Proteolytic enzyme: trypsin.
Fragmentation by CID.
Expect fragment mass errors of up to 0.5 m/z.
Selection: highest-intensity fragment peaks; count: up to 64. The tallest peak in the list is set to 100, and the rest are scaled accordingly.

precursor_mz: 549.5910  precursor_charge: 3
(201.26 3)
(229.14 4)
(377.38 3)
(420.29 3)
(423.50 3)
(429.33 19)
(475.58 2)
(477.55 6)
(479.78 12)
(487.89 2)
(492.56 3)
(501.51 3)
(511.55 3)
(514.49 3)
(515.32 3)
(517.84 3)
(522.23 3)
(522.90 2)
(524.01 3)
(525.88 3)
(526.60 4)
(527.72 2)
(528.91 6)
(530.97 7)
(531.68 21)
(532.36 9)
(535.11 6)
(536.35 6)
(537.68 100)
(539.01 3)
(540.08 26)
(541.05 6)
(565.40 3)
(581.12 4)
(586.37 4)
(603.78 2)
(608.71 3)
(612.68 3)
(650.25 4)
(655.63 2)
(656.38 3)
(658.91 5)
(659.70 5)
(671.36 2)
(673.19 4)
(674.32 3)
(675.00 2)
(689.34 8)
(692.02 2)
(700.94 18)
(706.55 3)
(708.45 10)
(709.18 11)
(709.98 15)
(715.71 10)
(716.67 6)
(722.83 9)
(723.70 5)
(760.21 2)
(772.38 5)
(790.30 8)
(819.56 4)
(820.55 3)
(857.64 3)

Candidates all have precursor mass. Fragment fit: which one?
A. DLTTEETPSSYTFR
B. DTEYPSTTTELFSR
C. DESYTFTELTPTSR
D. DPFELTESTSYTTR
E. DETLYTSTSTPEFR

Option A. Per candidate, the matched b and y ions number 13 for A, 3 for B, 2 for C, 3 for D and 1 for E.

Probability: 0.99
Assignments: 586.37 is y4 | 429.33 is y7++ | 479.78 is y8++ | 709.98 is y12++ | 229.14 is b2 | 689.34 is b6 | 790.30 is b7 | 531.68 is b10++ | 700.94 is y12-H2O++